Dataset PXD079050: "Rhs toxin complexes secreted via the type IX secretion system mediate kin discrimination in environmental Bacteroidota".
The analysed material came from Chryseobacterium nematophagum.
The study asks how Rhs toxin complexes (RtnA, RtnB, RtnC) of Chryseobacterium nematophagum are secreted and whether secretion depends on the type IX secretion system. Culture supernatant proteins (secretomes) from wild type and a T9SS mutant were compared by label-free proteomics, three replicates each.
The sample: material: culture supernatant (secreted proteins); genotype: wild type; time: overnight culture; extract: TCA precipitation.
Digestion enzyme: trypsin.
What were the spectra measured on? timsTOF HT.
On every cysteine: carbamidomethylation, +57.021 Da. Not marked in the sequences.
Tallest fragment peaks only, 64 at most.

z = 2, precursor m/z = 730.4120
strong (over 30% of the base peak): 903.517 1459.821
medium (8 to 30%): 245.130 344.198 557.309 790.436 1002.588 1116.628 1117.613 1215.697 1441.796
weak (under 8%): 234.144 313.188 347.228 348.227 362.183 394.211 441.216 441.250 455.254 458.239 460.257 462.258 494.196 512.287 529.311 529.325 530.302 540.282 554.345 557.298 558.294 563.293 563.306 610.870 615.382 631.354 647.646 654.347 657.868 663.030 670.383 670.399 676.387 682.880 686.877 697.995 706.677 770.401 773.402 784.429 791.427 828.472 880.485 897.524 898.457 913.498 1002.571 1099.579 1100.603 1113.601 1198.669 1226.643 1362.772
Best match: PFVNVINITDISK
Estimated probability: 99%
Elemental formula: C67H110N16O20
Theoretical neutral mass: 1458.8082 Da
Mass error: +0.8 ppm
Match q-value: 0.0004
Source protein: T9SS C-terminal target domain-containing protein (D1632_13480, A0A3M7L7M7)
Protein's organism: Chryseobacterium nematophagum
Peak assignments:
234.144 y2+
347.228 y3+
462.258 y4+
563.306 y5+
676.387 y6+
790.436 y7+
903.517 y8+
1002.588 y9+
1116.628 y10+
1215.697 y11+
1362.772 y12+
245.130 b2+
344.198 b3+
458.239 b4+
557.309 b5+
670.399 b6+
784.429 b7+
897.524 b8+
1113.601 b10+
773.402 y7-NH3+
1198.669 y11-NH3+
441.216 b4-NH3+
540.282 b5-NH3+
880.485 b8-NH3+
1459.821 precursor+
313.188 internal VNV
441.250 internal NVIN
460.257 internal FVNV